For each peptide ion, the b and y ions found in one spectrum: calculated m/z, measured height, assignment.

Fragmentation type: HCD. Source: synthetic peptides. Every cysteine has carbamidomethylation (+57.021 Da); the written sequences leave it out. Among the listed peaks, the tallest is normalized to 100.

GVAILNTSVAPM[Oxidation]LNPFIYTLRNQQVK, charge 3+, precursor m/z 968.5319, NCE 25
157.097;3.0 [b2+] 228.134;30.0 [b3+] 341.218;32.0 [b4+] 454.302;10.0 [b5+] 568.345;2.0 [b6+] 669.393;5.0 [b7+] 753.925;4.0 [y12++] 756.425;3.0 [b8+]
810.946;3.0 [y13++] 855.493;3.0 [b9+] 867.489;3.0 [y14++] 926.531;4.0 [b10+] 941.006;1.0 [y15++] 986.574;3.0 [y8+] 989.533;100.0 [y16++] 1025.051;75.0 [y17++]
1074.585;31.0 [y18++] 1118.101;41.0 [y19++] 1149.637;4.0 [y9+] 1168.625;27.0 [y20++] 1225.647;49.0 [y21++] 1262.722;1.0 [y10+] 1282.189;32.0 [y22++] 1506.843;7.0 [y12+]
1620.886;2.0 [y13+] 1978.058;1.0 [y16+]

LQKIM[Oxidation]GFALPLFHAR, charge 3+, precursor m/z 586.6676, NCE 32
175.119;10.0 [y1+] 242.150;11.0 [b2+] 246.156;3.0 [y2+] 265.645;2.0 [y4++] 322.187;2.0 [y5++] 370.714;44.0 [y6++] 383.215;9.0 [y3+] 417.731;2.0 [b7++]
427.256;2.0 [y7++] 453.249;3.0 [b8++] 483.329;3.0 [b4+] 530.283;28.0 [y4+] 564.819;6.0 [y10++] 630.364;2.0 [b5+] 638.337;2.0 [y11++] 643.367;16.0 [y5+]
687.386;2.0 [b6+] 740.420;100.0 [y6+] 758.927;8.0 [y13++] 792.442;2.0 [b14++] 822.956;6.0 [y14++] 834.454;3.0 [b7+] 853.504;5.0 [y7+] 905.491;14.0 [b8+]
924.541;9.0 [y8+] 1018.575;5.0 [b9+] 1128.631;1.0 [y10+]

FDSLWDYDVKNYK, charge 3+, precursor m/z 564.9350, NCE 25
147.113;4.0 [y1+] 263.103;32.0 [b2+] 310.176;1.0 [y2+] 326.195;6.0 [y5++] 350.135;11.0 [b3+] 383.708;1.0 [y6++] 424.219;3.0 [y3+] 463.219;2.0 [b4+]
465.240;9.0 [y7++] 522.753;9.0 [y8++] 552.314;4.0 [y4+] 615.793;58.0 [y9++] 651.382;3.0 [y5+] 672.335;18.0 [y10++] 715.851;100.0 [y11++] 766.409;5.0 [y6+]
773.365;49.0 [y12++] 929.473;6.0 [y7+] 1044.500;8.0 [y8+] 1230.579;5.0 [y9+]

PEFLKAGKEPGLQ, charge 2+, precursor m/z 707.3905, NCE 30
147.076;42.0 [y1+] 227.103;67.0 [b2+] 260.160;10.0 [y2+] 317.182;4.0 [y3+] 374.171;79.0 [b3+] 414.235;100.0 [y4+] 464.267;9.0 [y9++] 487.255;29.0 [b4+]
500.777;2.0 [b9++] 520.809;2.0 [y10++] 543.277;6.0 [y5+] 549.303;2.0 [b10++] 577.814;3.0 [b11++] 594.343;26.0 [y11++] 615.350;14.0 [b5+] 634.356;48.0 [b12++]
658.864;10.0 [y12++] 671.372;4.0 [y6+] 686.387;16.0 [b6+] 728.394;27.0 [y7+] 743.409;5.0 [b7+] 799.431;48.0 [y8+] 871.504;7.0 [b8+] 927.526;44.0 [y9+]
1000.546;26.0 [b9+] 1040.610;14.0 [y10+] 1154.620;4.0 [b11+] 1187.678;11.0 [y11+] 1267.704;12.0 [b12+] 1316.721;2.0 [y12+]